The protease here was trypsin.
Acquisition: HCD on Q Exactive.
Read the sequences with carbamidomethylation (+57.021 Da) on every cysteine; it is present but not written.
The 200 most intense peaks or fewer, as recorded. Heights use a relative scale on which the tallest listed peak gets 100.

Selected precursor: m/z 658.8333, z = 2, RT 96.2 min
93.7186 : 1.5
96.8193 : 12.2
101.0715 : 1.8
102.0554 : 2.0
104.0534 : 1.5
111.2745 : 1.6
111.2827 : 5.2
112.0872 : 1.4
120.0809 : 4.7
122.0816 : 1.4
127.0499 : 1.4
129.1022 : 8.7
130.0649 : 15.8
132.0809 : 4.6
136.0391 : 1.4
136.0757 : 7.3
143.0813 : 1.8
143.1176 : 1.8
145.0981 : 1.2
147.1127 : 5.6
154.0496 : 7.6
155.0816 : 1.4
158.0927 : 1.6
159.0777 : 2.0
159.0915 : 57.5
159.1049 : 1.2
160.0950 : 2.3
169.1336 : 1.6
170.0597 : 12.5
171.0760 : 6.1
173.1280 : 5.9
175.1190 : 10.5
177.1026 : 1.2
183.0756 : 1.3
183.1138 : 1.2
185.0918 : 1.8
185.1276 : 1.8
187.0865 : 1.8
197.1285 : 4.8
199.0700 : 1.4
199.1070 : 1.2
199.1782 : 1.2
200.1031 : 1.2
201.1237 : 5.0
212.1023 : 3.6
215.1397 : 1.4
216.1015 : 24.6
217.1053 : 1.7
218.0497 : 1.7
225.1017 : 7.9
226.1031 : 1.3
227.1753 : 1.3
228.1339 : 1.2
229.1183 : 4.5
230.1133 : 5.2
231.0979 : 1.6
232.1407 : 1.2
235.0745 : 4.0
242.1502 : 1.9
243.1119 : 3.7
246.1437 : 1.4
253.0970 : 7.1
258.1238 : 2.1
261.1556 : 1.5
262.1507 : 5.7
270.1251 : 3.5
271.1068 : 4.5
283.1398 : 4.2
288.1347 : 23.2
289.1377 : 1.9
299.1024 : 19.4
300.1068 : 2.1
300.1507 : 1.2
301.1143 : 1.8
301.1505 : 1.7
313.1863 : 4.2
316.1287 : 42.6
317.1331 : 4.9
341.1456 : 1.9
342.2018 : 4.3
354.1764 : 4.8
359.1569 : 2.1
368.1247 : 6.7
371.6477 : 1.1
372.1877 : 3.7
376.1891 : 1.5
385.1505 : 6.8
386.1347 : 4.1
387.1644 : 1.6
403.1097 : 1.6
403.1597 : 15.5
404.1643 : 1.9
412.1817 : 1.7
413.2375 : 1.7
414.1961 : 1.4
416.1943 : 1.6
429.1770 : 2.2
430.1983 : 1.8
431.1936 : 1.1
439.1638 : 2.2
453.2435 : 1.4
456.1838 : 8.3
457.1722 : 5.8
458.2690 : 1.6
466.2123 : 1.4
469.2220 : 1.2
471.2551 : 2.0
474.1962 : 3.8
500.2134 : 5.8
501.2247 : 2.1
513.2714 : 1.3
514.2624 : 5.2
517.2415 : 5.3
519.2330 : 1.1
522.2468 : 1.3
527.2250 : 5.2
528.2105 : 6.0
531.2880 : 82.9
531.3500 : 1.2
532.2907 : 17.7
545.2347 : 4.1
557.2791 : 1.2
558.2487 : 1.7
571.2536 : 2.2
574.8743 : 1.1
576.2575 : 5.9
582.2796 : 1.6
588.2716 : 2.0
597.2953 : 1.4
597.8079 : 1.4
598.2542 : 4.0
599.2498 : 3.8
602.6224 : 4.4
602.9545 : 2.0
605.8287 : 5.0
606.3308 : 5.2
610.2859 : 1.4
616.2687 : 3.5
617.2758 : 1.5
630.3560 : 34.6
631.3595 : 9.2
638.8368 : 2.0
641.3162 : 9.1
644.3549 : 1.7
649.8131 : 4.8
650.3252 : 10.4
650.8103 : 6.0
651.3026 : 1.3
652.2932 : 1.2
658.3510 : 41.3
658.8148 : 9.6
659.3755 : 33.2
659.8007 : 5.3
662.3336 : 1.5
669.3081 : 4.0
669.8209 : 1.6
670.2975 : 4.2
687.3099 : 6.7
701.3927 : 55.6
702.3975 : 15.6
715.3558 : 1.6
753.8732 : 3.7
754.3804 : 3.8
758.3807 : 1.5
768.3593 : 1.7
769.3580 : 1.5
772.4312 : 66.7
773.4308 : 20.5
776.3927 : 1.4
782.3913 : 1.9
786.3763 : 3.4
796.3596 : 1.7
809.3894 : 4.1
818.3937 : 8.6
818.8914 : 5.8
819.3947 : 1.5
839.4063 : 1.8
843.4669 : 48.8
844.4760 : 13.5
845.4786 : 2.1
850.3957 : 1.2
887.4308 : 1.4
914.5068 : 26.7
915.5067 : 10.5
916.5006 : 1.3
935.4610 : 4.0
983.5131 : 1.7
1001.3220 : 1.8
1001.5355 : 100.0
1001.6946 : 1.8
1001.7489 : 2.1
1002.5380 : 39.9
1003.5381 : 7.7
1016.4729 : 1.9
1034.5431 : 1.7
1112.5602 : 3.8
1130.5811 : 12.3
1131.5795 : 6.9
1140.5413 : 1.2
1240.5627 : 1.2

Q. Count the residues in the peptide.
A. The peptide is 13 residues long.

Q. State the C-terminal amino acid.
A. The residue is arginine (R).

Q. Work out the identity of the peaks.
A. 102.0554 (immonium E) | 112.0872 (immonium R-17) | 143.0813 (int AA) | 158.0927 (y_1-17) | 159.0777 (int SA) | 159.0915 (immonium W) | 160.0950 (immonium W 13C) | 169.1336 (int VP-28) | 175.1190 (y_1) | 197.1285 (int VP) | 199.1070 (int PT) | 212.1023 (int SAA-18) | 230.1133 (int SAA) | 242.1502 (int AAV) | 288.1347 (a_2) | 289.1377 (a_2 13C) | 301.1505 (int SAAA) | 313.1863 (int AAAV) | 316.1287 (b_2) | 317.1331 (b_2 13C) | 359.1569 (int ESAA) | 385.1505 (b_3-18) | 403.1597 (b_3) | 404.1643 (b_3 13C) | 456.1838 (b_4-18) | 474.1962 (b_4) | 514.2624 (y_5-17) | 517.2415 (a_5) | 527.2250 (b_5-18) | 531.2880 (y_5) | 532.2907 (y_5 13C) | 545.2347 (b_5) | 557.2791 (y_12-17^2) | 616.2687 (b_6) | 617.2758 (b_6 13C) | 630.3560 (y_6) | 631.3595 (y_6 13C) | 650.3252 (precursor-17^2) | 687.3099 (b_7) | 701.3927 (y_7) | 702.3975 (y_7 13C) | 758.3807 (a_8) | 768.3593 (b_8-18) | 769.3580 (b_8-18 13C) | 772.4312 (y_8) | 773.4308 (y_8 13C) | 786.3763 (b_8) | 843.4669 (y_9) | 844.4760 (y_9 13C) | 845.4786 (y_9 13C2) | 914.5068 (y_10) | 915.5067 (y_10 13C) | 1001.5355 (y_11) | 1002.5380 (y_11 13C) | 1003.5381 (y_11 13C2) | 1112.5602 (y_12-18) | 1130.5811 (y_12) | 1131.5795 (y_12 13C)

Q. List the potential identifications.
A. {"WESAAAAVPTGTR": "very high"}

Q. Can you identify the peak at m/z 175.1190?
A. m/z 175.1190 is due to y_1, that is, the last residue (R), charge 1+.

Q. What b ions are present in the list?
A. b2, b3, b4, b5, b6, b7 and b8.

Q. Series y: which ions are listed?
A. y1, y5, y6, y7, y8, y9, y10, y11 and y12.